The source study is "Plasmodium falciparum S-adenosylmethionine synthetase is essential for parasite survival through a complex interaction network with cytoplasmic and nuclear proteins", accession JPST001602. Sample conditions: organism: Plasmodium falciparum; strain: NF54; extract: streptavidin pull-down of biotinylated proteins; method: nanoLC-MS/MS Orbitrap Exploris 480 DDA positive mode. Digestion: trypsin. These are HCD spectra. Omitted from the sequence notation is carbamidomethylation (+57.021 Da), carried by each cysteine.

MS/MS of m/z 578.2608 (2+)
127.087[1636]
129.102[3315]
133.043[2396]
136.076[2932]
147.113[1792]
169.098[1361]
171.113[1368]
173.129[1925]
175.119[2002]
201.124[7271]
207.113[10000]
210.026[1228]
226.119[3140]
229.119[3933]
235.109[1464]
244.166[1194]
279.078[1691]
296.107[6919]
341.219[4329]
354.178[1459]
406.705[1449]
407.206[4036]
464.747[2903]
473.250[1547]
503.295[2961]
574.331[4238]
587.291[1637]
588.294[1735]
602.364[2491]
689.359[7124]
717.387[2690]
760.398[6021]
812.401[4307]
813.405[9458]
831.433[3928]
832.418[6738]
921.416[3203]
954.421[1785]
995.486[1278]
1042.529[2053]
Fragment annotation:
a2: 296.107
y7: 832.418
internal-IIN: 341.219
Imm-Y: 136.076
y6: 717.387
y5: 602.364
a1: 133.043
y1: 175.119
y8: 995.486
Top candidate: CYDDSIINR
Confidence: 99%
Runners-up: none found
Chemical formula: C47H74N14O18S
Theoretical neutral mass: 1154.5026 Da
Mass error: +3.8 ppm
Intensity explained: 24%
Neutral mass: 1154.507 Da